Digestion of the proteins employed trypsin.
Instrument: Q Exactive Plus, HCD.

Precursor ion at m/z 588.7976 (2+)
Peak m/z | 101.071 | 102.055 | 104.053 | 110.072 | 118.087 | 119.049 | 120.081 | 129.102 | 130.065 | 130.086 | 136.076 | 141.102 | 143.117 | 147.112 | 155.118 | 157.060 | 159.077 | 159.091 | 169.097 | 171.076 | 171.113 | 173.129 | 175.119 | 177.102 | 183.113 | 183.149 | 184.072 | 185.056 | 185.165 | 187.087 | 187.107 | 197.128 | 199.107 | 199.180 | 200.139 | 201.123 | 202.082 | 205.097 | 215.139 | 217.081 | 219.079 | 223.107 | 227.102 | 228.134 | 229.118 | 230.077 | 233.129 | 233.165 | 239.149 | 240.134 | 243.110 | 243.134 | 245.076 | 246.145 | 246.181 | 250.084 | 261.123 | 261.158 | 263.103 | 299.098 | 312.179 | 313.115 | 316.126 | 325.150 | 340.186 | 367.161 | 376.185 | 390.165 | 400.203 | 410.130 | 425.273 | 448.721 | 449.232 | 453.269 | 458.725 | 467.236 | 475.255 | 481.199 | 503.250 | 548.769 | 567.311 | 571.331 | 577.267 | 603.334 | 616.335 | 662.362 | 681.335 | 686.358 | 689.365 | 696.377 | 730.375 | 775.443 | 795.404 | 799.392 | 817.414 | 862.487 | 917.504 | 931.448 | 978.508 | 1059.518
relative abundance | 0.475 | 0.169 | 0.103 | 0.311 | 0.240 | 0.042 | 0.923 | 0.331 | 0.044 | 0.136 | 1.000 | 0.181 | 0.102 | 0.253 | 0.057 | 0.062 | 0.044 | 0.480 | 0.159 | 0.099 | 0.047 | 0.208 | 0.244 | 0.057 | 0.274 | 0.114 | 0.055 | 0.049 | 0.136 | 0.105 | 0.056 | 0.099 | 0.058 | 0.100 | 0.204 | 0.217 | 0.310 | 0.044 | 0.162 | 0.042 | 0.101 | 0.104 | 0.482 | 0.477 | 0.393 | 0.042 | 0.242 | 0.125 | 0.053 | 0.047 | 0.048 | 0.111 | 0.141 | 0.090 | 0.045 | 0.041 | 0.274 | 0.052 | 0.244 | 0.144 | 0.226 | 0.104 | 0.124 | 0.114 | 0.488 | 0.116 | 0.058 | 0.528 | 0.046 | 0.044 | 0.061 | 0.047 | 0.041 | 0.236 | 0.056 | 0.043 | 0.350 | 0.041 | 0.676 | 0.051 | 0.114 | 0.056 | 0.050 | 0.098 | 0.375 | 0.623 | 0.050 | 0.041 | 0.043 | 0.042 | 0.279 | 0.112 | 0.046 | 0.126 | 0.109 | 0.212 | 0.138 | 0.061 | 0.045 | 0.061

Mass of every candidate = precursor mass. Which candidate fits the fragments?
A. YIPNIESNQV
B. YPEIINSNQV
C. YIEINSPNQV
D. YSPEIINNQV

YPEIINSNQV, listed as B.

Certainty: 0.99
What each peak is:
118.087 y1
246.145 y2
261.123 b2
390.165 b3
503.250 b4
616.335 b5
730.375 b6
817.414 b7
931.448 b8
1059.518 b9
228.134 y2-H2O
229.118 y2-NH3
243.110 b2-H2O
799.392 b7-H2O
233.129 a2
475.255 a4
316.126 internal-NSN
340.186 internal-PEI
453.269 internal-PEII
567.311 internal-PEIIN
101.071 Imm-Q
102.055 Imm-E
136.076 Imm-Y